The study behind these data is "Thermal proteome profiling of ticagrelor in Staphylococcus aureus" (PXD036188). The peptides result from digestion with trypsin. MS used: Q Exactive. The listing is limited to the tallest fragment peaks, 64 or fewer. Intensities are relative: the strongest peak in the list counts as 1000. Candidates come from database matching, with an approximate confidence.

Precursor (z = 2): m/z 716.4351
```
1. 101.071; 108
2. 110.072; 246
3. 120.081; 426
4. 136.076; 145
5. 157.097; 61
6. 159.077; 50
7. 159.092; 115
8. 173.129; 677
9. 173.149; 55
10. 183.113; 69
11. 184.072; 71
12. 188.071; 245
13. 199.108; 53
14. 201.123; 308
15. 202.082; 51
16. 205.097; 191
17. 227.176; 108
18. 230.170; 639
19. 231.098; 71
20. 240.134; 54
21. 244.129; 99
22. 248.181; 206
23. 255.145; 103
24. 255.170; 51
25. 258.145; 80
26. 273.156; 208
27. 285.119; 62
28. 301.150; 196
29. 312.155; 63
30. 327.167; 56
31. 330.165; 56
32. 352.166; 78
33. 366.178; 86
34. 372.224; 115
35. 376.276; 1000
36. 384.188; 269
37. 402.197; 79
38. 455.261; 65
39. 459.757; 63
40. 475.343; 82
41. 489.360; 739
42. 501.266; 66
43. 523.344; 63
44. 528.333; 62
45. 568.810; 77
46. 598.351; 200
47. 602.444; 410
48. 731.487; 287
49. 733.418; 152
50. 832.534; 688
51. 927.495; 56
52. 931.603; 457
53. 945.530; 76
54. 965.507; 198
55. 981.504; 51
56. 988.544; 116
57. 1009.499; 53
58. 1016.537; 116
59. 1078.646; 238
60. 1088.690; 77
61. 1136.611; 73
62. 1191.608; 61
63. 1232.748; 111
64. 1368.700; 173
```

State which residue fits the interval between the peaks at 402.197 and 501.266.
Gap 99.069: valine (V), residue mass 99.068.

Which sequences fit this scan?
TVGSGVVTEIIK[+229.1629]
How sure: confident

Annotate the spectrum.
157.097 internal VG | 173.129 a2 | 183.113 b2-18 | 184.072 internal GSG-18 | 201.123 b2 | 202.082 internal GSG | 227.176 internal II | 230.170 whole tag | 231.098 internal TE | 240.134 b3-18 | 244.129 internal VGS | 258.145 b3 | 301.150 internal VGSG | 312.155 internal VTE-18 | 327.167 b4-18 | 330.165 internal VTE | 376.276 y1 | 384.188 b5-18 | 402.197 b5 | 489.360 y2 | 501.266 b6 | 602.444 y3 | 731.487 y4 | 832.534 y5 | 931.603 y6

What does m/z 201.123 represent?
What appears at m/z 201.123 is b2, namely the first 2 residues (TV), charge 1+.

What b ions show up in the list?
b2, b3, b5 and b6.

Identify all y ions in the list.
y1, y2, y3, y4, y5 and y6.